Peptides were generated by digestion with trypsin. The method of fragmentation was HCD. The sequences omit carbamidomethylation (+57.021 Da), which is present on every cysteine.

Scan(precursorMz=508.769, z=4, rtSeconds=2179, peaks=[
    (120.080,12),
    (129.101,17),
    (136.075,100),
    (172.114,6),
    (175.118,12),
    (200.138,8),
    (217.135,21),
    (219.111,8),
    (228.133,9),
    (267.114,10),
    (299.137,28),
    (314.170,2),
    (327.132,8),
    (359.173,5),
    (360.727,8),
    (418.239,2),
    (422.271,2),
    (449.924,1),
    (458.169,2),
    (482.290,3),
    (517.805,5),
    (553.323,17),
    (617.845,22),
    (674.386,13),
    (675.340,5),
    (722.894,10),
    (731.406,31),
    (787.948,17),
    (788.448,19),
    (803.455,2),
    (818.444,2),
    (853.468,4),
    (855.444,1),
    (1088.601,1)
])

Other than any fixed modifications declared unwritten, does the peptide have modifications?
None.

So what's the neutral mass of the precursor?
2031.047 Da, which is the difference m/z − 1.00728 multiplied by 4.

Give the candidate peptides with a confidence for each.
YYMLNIEAAKDLLYRR [high, 99%]

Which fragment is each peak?
175.118 y1
360.727 y5++
418.239 y6++
482.290 y7++
517.805 y8++
553.323 y9++
617.845 y10++
674.386 y11++
449.924 y11+++
731.406 y12++
787.948 y13++
853.468 y14++
327.132 b2
458.169 b3
818.444 y6-NH3
722.894 y12-NH3++
299.137 a2
200.138 int(AK)
228.133 int(LN)
314.170 int(IEA)
359.173 int(MLN)
136.075 immonium Y
788.448 y13++ isotope

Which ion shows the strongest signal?
Peak at m/z 136.075, assigned immonium Y: the immonium ion of tyrosine.

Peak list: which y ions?
y1, y5, y6, y7, y8, y9, y10, y11, y12, y13 and y14.

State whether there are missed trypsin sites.
Cleavage was missed after K10 and R15, for a total of 2.